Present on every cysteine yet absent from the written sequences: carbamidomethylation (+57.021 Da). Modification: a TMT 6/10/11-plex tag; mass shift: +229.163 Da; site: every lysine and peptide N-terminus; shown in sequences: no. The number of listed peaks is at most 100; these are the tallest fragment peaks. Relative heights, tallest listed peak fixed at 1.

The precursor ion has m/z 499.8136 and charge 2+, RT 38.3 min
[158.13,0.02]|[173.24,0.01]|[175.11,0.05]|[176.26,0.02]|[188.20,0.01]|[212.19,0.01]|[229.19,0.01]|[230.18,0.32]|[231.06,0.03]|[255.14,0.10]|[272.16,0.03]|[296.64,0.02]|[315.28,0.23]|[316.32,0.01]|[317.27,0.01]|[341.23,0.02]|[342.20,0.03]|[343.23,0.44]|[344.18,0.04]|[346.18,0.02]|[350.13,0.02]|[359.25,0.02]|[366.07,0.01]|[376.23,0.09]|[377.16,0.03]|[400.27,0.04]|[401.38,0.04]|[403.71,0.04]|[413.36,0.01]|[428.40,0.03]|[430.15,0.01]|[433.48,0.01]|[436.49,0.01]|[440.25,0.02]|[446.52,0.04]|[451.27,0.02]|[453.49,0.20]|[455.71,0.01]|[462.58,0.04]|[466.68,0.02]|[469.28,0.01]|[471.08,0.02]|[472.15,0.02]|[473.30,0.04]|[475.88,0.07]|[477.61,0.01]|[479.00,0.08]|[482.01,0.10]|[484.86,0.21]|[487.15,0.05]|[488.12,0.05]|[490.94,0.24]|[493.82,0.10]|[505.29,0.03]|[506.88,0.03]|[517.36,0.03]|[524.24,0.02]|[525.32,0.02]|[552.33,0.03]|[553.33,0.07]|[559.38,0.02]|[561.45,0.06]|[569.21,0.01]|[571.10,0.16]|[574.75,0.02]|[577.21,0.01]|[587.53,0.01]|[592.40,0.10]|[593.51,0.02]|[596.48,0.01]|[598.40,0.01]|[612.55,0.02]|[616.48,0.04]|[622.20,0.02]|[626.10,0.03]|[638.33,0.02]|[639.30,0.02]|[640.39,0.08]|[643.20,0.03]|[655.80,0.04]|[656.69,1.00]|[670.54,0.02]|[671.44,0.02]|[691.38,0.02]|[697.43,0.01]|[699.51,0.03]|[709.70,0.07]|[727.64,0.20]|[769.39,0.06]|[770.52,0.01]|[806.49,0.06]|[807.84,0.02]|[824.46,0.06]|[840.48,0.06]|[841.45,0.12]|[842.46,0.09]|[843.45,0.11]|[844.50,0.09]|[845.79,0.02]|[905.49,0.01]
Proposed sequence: LPLSSPR
ID confidence: 85%
Next best: LPISSPR (prob. 10%)
Leucine and isoleucine cannot be told apart here.
Modified residues: only the fixed ones | Chemical formula: C42[13C]4H80N11[15N]O12 | Precursor error: +0.3 ppm | Intensity explained: 23% | Cleavages seen: 5 of 6 | Observed mass: 997.613 Da
Peak identities for the first candidate:
mz,ion
175.11,y1
272.16,y2
343.23,b1
553.33,b3
640.39,b4
824.46,b6
255.14,y2-NH3
342.20,y3-NH3
638.33,y6-H2O
806.49,b6-H2O
315.28,a1
490.94,precursor-H2O 2+

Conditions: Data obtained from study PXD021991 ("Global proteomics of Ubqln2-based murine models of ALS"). The study's record names Homo sapiens and Mus musculus. Experimental condition: material: hippocampus; tmt channels: Ubqln2 knockout and wild type littermates mixed; method: TMT10-plex SPS-MS3, Orbitrap Fusion; fraction: 2. Cleaved with trypsin. Spectra were acquired by CID fragmentation. Fragment m/z values are accurate only to about 0.5.